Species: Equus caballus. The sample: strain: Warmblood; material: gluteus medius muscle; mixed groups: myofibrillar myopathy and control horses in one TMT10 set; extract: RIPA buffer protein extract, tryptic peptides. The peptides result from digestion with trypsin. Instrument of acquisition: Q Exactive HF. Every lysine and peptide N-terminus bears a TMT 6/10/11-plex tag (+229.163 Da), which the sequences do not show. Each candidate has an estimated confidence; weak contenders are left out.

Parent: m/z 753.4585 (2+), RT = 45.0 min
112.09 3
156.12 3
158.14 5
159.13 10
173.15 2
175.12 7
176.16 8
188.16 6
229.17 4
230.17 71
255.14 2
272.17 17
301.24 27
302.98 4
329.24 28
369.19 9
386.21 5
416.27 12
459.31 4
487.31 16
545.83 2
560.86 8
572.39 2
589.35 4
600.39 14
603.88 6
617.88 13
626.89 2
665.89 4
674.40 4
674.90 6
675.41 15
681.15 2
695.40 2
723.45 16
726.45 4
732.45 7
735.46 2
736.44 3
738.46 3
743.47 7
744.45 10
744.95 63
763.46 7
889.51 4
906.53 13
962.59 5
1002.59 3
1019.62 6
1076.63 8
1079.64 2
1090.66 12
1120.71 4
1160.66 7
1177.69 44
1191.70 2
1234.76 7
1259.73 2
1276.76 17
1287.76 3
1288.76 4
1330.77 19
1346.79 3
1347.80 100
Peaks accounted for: 175.12 = y1, 272.17 = y2, 386.21 = y3, 743.47 = y4, 906.53 = y5, 1019.62 = y6, 1090.66 = y7, 545.83 = y7++, 1177.69 = y8, 589.35 = y8++, 329.24 = b1, 416.27 = b2, 487.31 = b3, 600.39 = b4, 763.46 = b5, 1120.71 = b6, 560.86 = b6++, 1234.76 = b7, 617.88 = b7++, 255.14 = y2-NH3, 369.19 = y3-NH3, 726.45 = y4-NH3, 889.51 = y5-NH3, 1002.59 = y6-NH3, 1160.66 = y8-NH3, 301.24 = a1, 459.31 = a3, 572.39 = a4, 735.46 = a5, 744.45 = precursor-H2O++, 744.95 = precursor-NH3++, 112.09 = Imm-R-NH3, 230.17 = tag ion
Leading candidate: VSALYKNPR, secure
Theoretical neutral mass: 1504.9131 Da; Error: -7.1 ppm; Explained intensity: 61%; Residues the ladder does not order: none